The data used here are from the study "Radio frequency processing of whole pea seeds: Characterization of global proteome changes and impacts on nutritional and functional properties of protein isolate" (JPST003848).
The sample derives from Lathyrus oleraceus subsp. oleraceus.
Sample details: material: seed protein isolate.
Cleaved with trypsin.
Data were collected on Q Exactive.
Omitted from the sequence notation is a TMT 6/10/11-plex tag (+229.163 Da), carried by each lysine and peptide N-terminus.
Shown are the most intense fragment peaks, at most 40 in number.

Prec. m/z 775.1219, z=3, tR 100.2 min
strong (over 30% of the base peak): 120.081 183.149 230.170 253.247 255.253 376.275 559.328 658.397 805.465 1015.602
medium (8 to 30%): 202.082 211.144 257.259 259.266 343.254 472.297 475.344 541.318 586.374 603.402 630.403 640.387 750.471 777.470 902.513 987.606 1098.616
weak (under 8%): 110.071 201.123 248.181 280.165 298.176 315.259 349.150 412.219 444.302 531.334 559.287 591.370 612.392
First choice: IESVFPLPISNFFQVK
ID confidence: 99%
Mods: only the fixed ones | Formula: C107[13C]8H177N21[15N]2O27 | Share of listed intensity explained: 81% | Backbone bonds with an ion: 12 of 15 | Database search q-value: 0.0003 | Taxon: Pisum sativum | Stretches of unproven order: P8-I9, S10-F12
Fragment matches: 376.275 y1; 475.344 y2; 603.402 y3; 750.471 y4; 1098.616 y7; 343.254 b1; 472.297 b2; 559.328 b3; 658.397 b4; 805.465 b5; 902.513 b6; 1015.602 b7; 586.374 y3-NH3; 541.318 b3-H2O; 640.387 b4-H2O; 315.259 a1; 444.302 a2; 531.334 a3; 630.403 a4; 777.470 a5; 987.606 a7; 183.149 int. PL-CO; 201.123 int. IS; 202.082 int. SN; 211.144 int. PL; 280.165 int. PIS-H2O; 298.176 int. PIS; 349.150 int. SNF; 412.219 int. PISN; 559.287 int. PISNF; 120.081 immonium F; 230.170 intact tag